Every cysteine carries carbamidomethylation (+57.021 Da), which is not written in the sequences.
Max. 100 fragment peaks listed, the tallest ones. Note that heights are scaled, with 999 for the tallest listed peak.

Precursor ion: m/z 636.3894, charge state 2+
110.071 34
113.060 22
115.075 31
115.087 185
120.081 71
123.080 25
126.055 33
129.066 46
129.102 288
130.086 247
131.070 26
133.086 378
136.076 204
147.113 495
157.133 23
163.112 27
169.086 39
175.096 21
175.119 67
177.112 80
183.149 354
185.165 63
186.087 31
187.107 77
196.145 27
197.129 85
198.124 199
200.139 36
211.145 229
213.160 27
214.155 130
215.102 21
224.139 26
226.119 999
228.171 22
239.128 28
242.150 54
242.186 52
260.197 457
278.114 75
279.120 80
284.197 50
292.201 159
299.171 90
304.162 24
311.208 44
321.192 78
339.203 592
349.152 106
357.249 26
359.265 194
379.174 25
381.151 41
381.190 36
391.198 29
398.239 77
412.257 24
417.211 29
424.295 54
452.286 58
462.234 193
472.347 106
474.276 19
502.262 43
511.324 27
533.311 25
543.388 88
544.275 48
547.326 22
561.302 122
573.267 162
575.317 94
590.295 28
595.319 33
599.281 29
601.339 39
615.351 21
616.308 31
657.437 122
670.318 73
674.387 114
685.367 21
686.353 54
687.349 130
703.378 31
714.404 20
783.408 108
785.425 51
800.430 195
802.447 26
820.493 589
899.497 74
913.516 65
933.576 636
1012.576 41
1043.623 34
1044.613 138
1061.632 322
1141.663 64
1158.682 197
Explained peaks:
y1+ +K 147.113
y2+ +I 260.197
y3+ +V 359.265
y4+ +L 472.347
y5+ +A 543.388
y6+ +N 657.437
y7+ +Y 820.493
y8+ +I 933.576
y9+ +Q 1061.632
y10+ +P 1158.682
b2+ +LP 211.145
b3+ +Q 339.203
b4+ +I 452.286
b5+ +Y 615.351
b7+ +NA 800.430
b8+ +L 913.516
b9+ +V 1012.576
y1-H2O+ 129.102
y1-NH3+ 130.086
y2-H2O+ 242.186
y9-NH3+ 1044.613
y10-NH3+ 1141.663
b3-H2O+ 321.192
b7-NH3+ 783.408
a2+ 183.149
a3+ 311.208
a4+ 424.295
int LV-CO 185.165
int NA 186.087
int PQ-CO 198.124
int LV 213.160
int QI-CO 214.155
int PQ 226.119
int QI 242.150
int YN 278.114
int ALV 284.197
int NAL 299.171
int YNA 349.152
int IYN 391.198
int NALV 398.239
int IYNA 462.234
int PQIY 502.262
int PQIYN 616.308
int PQIYNA 687.349
Imm-Y 136.076
Leading candidate: LPQIYNALVIK
Match confidence: almost certain
Other contenders: none close
Mods: none; Share of listed intensity explained: 73%; Bond coverage: 10 of 10; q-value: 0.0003; Species: Synechococcus elongatus; Residues the ladder does not order: none

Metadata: organism=Synechococcus elongatus PCC 7942 = FACHB-805. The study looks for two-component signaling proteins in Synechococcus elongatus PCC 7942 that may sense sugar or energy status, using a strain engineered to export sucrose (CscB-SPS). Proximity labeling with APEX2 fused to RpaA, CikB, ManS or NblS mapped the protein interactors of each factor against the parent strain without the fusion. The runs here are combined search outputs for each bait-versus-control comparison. Recorded for this sample: strain: PCC 7942; material: cells; genotype: sucrose export strain (CscB-SPS); extract: streptavidin-enriched biotinylated proteins; comparison: RpaA-APEX2 bait versus parent strain without fusion. enzyme=trypsin. The experiment used Q Exactive as its mass spectrometer. Where isotope peaks gave a fragment's charge, it was converted to its singly charged m/z.